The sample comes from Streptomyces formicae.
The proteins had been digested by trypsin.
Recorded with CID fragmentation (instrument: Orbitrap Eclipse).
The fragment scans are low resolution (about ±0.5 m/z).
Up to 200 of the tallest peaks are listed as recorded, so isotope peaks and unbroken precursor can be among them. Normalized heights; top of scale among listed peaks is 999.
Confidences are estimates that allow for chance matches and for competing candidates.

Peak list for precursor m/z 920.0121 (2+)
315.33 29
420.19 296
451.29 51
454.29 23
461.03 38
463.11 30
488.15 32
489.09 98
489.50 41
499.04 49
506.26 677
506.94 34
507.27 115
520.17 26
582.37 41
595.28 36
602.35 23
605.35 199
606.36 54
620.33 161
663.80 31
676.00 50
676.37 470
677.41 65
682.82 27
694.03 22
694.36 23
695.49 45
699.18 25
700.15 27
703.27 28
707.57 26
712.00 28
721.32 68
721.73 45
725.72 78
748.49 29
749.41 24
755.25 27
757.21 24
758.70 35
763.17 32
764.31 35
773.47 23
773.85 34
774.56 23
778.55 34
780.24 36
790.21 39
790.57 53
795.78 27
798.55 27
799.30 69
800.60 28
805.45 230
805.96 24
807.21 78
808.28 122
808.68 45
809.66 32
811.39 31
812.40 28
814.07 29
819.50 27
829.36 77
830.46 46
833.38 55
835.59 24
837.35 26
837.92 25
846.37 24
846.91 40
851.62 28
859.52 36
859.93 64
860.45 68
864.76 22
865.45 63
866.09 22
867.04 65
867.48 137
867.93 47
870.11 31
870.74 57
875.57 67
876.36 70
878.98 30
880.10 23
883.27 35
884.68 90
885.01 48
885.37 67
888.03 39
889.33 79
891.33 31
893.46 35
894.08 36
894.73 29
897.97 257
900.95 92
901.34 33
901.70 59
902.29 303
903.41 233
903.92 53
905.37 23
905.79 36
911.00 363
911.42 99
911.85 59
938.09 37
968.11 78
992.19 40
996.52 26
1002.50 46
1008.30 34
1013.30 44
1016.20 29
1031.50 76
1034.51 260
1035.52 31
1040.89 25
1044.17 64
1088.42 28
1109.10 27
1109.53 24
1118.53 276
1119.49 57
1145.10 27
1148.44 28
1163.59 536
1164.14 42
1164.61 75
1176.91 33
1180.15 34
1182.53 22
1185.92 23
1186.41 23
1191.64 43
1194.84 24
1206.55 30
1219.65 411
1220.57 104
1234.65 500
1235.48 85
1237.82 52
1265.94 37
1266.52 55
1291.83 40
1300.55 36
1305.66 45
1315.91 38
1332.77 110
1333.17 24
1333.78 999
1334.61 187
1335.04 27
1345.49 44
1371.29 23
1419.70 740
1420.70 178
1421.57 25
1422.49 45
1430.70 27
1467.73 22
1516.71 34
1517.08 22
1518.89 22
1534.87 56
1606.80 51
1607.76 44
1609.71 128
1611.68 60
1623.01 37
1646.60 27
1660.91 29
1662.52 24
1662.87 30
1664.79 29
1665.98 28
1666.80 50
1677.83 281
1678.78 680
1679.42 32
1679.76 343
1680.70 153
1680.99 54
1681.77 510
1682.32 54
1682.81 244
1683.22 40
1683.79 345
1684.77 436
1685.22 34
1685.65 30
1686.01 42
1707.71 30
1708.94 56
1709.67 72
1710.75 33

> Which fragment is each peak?
1333.78 b10; 1419.70 y13; 506.26 y4; 1163.59 b8; 1234.65 b9; 676.37 y6; 1219.65 y11; 911.00 prec-H2O++; 420.19 b1; 1118.53 y10; 1034.51 b7; 805.45 y7; 605.35 y5; 1334.61 b10 isotope; 1420.70 y13 isotope; 620.33 b3; 808.28 b5; 507.27 b2; 1332.77 y12; 1220.57 y11 isotope; 489.09 b2-H2O or y4-NH3; 1235.48 b9 isotope; 721.32 b4; 677.41 y6 isotope; 1119.49 y10 isotope; 606.36 y5 isotope; 893.46 a6; 1035.52 b7 isotope; 1664.79 b13; 1665.98 b13 isotope; 1430.70 b11; 602.35 b3-H2O

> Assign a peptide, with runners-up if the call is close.
(+304.21)-DSLTSLLEAVPSFR
Probability correct: 99%

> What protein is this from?
Putative DNA-binding protein (KY5_5984c, A0A291QHC9), residues 259 to 272 (other genes whose proteins hold it: 1).

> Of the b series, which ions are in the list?
b1, b2, b3, b4, b5, b7, b8, b9, b10, b11 and b13.

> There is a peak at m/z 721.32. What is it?
The ion at m/z 721.32 is b4, corresponding to the first 4 residues (DSLT), charge 1+.

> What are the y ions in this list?
y4, y5, y6, y7, y10, y11, y12 and y13.